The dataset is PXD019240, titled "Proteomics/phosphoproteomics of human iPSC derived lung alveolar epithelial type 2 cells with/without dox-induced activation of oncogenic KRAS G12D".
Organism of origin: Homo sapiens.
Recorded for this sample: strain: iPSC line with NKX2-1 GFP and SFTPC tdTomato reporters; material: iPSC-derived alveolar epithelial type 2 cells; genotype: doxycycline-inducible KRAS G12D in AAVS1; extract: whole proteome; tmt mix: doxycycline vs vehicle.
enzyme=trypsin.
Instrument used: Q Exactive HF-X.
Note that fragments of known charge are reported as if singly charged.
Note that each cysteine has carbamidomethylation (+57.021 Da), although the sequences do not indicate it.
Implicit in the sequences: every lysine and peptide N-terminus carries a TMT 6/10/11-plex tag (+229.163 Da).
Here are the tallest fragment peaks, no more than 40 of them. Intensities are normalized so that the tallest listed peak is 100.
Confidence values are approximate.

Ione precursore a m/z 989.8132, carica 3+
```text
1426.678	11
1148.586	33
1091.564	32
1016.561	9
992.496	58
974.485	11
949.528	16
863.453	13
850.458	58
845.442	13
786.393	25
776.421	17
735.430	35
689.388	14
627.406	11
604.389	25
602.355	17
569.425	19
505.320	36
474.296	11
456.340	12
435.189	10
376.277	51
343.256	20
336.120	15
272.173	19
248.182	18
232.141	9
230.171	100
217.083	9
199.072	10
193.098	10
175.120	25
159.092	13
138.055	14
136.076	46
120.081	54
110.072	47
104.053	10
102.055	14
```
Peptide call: IMQSSSEVGYDAMAGDFVN(+0.98)MVEK
How sure: confident, 99%
PTMs: deamidation on N19
Chemical formula: C122[13C]8H205N27[15N]2O43S3
Theoretical neutral mass: 2966.4117 Da
Backbone bonds with an ion: 16 of 22
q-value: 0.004
Protein match: 60 kDa heat shock protein, mitochondrial (HSPD1, P10809)
Taxon: Homo sapiens
Neutral mass: 2966.418 Da
Stretches of unproven order: Y10-D11, A12-F17
Fragment annotation:
- 376.277: y1
- 505.320: y2
- 604.389: y3
- 735.430: y4
- 850.458: y5
- 949.528: y6
- 343.256: b1
- 474.296: b2
- 602.355: b3
- 689.388: b4
- 776.421: b5
- 863.453: b6
- 992.496: b7
- 1091.564: b8
- 1148.586: b9
- 1426.678: b11
- 845.442: b6-H2O
- 974.485: b7-H2O
- 199.072: internal-SE-H2O
- 217.083: internal-SE
- 336.120: internal-GYD
- 435.189: internal-VGYD
- 102.055: imm E
- 104.053: imm M
- 120.081: imm F
- 136.076: imm Y
- 230.171: cleaved tag